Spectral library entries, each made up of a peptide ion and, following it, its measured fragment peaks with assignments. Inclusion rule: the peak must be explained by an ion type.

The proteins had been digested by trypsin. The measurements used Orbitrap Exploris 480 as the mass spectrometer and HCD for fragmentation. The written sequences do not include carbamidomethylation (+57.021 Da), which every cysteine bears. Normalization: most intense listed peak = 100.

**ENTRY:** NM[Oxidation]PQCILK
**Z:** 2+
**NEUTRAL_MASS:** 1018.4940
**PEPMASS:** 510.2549
peak_mz    abundance  assignment
================================
129.102    17         y1-H2O
130.086    17         y1-NH3
147.113    30         y1
198.087    14         b2-CH4SO
242.187    3          y2-H2O
245.059    14         b2-NH3
260.197    14         y2
262.086    42         b2
295.140    9          b3-CH4SO
373.281    4          y3
379.715    12         y6(2+)
386.149    51         int PQC
387.206    4          int CIL
402.180    4          int QCI
478.257    4          precursor-CH4SO(2+)
499.234    36         int PQCI
533.312    25         y4
583.229    3          b5-CH4SO
612.318    12         int PQCIL
644.344    7          y5-NH3
661.370    10         y5
758.422    100        y6
Posterior probability: 99%

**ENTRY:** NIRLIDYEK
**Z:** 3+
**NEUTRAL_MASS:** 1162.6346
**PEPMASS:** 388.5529
peak_mz    abundance  assignment
================================
129.102    80         y1-H2O
130.086    68         y1-NH3
136.076    70         immonium Y
147.113    100        y1
200.139    36         a2
201.123    6          int ID-CO
229.118    7          int ID
251.103    56         int DY-CO
258.145    53         y2-H2O
265.118    12         int YE-CO
276.156    39         y2
279.098    20         int DY
293.113    7          int YE
367.208    12         b3-NH3
383.276    6          int IRL
384.235    34         b3
439.219    45         y3
468.761    14         y7(2+)
469.324    11         a4
480.293    11         b4-NH3
497.319    18         b4
498.303    30         int RLID
536.235    12         y4-H2O
554.246    79         y4
667.330    7          y5
762.411    8          y6-H2O
Posterior probability: 99%

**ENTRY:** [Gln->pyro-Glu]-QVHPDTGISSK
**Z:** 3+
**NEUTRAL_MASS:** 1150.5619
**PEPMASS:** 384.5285
peak_mz    abundance  assignment
================================
129.102    40         y1-H2O
130.086    28         y1-NH3
143.118    100        int GI-CO
147.077    7          int SS-CO
147.113    46         y1
157.061    2          int SS-H2O
171.113    17         int GI
175.071    5          int SS
183.113    10         a2
201.123    3          int IS
213.087    3          int PD
216.134    9          y2-H2O
234.145    36         y2
235.119    3          int HP
240.135    3          int GIS-H2O
258.145    5          int GIS
303.166    5          y3-H2O
320.172    10         a3
321.177    44         y3
348.166    36         b3
371.157    4          int PDTG
434.262    4          y4
445.220    2          b4
491.283    8          y5
560.247    16         b5
643.284    10         b6-H2O
661.296    4          b6
700.305    12         b7-H2O
718.316    10         b7
Posterior probability: 99%